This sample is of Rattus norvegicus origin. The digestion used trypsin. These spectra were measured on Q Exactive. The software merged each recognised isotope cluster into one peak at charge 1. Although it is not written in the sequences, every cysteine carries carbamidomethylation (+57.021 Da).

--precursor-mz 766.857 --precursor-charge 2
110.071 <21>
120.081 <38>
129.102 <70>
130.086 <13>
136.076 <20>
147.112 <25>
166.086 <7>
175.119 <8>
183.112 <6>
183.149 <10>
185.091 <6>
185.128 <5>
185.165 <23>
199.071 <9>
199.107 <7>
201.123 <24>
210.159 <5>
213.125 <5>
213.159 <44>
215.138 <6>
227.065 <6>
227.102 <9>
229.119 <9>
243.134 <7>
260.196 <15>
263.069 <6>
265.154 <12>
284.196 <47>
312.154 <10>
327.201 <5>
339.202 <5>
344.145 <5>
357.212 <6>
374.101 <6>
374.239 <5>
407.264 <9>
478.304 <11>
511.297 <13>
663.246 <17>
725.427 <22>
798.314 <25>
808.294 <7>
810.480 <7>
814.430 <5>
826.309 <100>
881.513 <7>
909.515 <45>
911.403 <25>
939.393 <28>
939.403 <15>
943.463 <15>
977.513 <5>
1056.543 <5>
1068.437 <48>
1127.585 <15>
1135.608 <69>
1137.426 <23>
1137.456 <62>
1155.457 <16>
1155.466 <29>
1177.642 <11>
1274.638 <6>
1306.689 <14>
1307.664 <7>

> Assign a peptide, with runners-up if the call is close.
HSHEGDYLESIVF (confidence 99%)

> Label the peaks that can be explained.
826.309 b7, 1137.456 b10-H2O, 1068.437 b9, 120.081 imm. F, 1155.466 b10, 939.393 b8, 798.314 a7, 911.403 a8, 110.071 imm. H, 136.076 imm. Y, 663.246 b6, 265.154 y2, 166.086 y1, 808.294 b7-H2O, 344.145 b3-H2O

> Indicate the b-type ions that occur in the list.
b6, b7, b8, b9 and b10.

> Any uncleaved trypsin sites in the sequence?
No.

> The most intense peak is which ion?
Ion b7 is the peak at m/z 826.309: the first 7 residues (HSHEGDY), charge 1+.